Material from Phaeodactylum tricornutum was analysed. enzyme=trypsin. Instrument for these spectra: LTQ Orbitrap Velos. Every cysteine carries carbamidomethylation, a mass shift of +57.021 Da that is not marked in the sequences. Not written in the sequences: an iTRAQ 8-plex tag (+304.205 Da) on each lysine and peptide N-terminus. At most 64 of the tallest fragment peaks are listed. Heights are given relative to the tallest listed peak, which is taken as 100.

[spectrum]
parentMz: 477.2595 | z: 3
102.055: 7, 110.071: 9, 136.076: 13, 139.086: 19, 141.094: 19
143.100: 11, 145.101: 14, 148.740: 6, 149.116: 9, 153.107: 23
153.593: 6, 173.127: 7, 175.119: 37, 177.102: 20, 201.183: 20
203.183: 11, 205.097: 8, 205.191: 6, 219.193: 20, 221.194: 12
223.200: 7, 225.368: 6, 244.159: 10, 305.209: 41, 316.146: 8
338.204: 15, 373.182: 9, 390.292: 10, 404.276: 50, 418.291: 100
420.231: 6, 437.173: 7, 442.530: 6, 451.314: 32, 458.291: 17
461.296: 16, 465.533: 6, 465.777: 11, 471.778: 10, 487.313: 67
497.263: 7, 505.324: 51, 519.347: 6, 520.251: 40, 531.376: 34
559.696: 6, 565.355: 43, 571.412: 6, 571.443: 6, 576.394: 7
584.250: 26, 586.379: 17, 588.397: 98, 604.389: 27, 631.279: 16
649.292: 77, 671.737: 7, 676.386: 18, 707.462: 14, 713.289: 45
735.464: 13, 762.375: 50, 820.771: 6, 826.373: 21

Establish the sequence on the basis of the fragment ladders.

Neutral mass 1428.757 Da (precursor m/z 477.2595, 3+).

y ions in order from the C-terminus, measured from water plus a proton (19.018):
y1 175.119: +156.101 = R
y3 437.173: +262.054 = tentatively D + M(+15.99), order unknown
y4 584.250: +147.077 = F
y5 713.289: +129.039 = E
y6 826.373: +113.084 = L/I
Going from the last y ion to the whole peptide (MH+): 603.39 = an unassigned stretch

Reading from the N-terminal end, the b series starts at a proton (1.007):
b1 404.276: +403.269 = V with the terminal +304.21
b2 505.324: +101.048 = T
b3 604.389: +99.065 = V

Result: VTVLEF[262.054]R, incomplete where a mass is shown. Each L may be isoleucine.

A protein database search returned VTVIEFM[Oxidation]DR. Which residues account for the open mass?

M[Oxidation]D accounts for the 262.054 gap (calc. 262.062).
Whole peptide: calculated 1428.759 Da, measured 1428.757.

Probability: 99%
Fragment assignments: immonium E at 102.055, y1 at 175.119, intact tag at 305.209, y3-CH4SO at 373.182, b1 at 404.276, y3 at 437.173, b2-H2O at 487.313, b2 at 505.324, y4-CH4SO at 520.251, a3 at 576.394, y4 at 584.250, b3-H2O at 586.379, b3 at 604.389, y5-CH4SO at 649.292, y5 at 713.289, y6-CH4SO at 762.375, y6 at 826.373